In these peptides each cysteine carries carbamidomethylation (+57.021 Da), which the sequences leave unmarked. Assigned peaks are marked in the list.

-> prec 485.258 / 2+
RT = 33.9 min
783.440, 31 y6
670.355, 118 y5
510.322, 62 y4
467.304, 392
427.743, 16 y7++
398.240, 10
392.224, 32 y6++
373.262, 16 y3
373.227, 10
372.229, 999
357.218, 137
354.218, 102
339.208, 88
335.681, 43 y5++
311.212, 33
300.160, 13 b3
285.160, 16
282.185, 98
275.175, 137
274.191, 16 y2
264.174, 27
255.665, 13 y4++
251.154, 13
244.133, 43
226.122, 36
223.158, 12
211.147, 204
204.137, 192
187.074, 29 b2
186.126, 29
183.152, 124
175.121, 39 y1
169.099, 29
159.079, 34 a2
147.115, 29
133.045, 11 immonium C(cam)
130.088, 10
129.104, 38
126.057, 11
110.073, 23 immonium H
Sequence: DAICHVVR, good
Elemental formula: C40H68N14O12S | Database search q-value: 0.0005 | Observed mass: 968.501 Da | Specificity: one end was not made by the enzyme | Order not fixed by the main ion series: none

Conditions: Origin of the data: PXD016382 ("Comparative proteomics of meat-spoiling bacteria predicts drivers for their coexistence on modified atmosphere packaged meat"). Conditions of this sample: material: bacterial cells; medium: meat simulation medium; time: exponential growth phase. Proteolysis: trypsin. Recorded with HCD fragmentation (instrument: Q Exactive HF-X).